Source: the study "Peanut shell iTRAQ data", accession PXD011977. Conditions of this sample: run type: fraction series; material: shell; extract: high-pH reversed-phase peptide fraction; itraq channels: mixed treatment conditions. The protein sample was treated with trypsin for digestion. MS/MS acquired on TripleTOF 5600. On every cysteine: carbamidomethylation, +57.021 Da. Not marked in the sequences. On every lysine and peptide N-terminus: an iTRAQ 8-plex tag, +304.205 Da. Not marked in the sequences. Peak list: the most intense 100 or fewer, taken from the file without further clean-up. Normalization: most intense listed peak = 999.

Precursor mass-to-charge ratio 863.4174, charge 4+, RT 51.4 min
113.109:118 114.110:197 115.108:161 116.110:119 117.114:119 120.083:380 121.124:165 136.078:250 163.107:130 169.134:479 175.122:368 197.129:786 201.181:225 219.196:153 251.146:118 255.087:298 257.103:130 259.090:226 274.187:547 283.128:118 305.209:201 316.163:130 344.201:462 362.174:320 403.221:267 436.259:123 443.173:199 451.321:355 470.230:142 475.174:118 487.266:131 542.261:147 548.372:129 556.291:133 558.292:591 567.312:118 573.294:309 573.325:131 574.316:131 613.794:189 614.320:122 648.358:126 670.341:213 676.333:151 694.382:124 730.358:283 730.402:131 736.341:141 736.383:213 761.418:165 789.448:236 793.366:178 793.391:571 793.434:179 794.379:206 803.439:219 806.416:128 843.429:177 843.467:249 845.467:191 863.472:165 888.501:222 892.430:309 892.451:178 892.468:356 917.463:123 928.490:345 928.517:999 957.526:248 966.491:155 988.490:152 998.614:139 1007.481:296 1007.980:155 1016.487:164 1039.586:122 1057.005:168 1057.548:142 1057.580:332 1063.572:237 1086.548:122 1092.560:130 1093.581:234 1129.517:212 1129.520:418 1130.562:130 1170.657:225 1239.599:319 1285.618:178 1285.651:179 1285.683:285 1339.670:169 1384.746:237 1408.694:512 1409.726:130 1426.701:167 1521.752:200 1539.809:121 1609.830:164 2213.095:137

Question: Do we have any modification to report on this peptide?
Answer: No reportable modification.

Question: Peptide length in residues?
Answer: 30 residues in total.

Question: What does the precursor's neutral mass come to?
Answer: Evaluating 4 × (m/z − 1.00728) gives 3449.640 Da.

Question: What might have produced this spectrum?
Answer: MGAHQADNPLSLASNSDVVFSIVGYPSDVR
Confidence: 0.99

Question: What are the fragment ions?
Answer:
reporter	113.109
reporter	114.110
reporter	115.108
reporter	116.110
reporter	117.114
Y immonium	136.078
y1+	175.122
y2+	274.187
intact tag	305.209
b1+	436.259
y5-NH3+	556.291
y5+	573.294
b9++	613.794
b10++	670.341
y6+	736.383
b12-H2O++	761.418
y7+	793.391
y8+	892.451
y9-NH3+	988.490
b17++	1007.481
b17++ 13C	1007.980
b18++	1057.005
y10+	1092.560
b8+	1129.520
y11+	1239.599
b10+	1339.670
b11-H2O+	1408.694
b11-NH3+	1409.726
b11+	1426.701
b12-H2O+	1521.752
b12+	1539.809

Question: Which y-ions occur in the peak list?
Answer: y1, y2, y5, y6, y7, y8, y10 and y11.